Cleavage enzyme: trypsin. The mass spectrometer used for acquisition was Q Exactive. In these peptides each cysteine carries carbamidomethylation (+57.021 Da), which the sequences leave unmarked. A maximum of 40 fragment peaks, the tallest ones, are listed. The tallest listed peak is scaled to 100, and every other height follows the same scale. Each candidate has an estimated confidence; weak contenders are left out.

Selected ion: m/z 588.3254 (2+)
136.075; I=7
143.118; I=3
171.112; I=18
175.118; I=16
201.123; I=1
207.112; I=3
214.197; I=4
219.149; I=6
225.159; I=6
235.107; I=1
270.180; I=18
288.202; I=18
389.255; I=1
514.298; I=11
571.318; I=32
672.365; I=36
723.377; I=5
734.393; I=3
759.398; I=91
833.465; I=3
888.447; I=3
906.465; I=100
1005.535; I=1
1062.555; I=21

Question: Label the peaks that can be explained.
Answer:
175.118,y1 +R
288.202,y2 +I
514.298,y4 +PE
571.318,y5 +G
672.365,y6 +T
906.465,y8 +FS
1005.535,y9 +V
1062.555,y10 +G
171.112,b2 +LG
270.180,b3 +V
759.398,b8
888.447,b9 +E
143.118,a2
207.112,int(FS-CO)
235.107,int(FS)

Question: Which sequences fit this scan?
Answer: LGVFSTGPEIR
Chance of being right: 99%
Other contenders: none

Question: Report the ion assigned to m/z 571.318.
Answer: m/z 571.318 is due to y5, that is, the last 5 residues (GPEIR), charge 1+.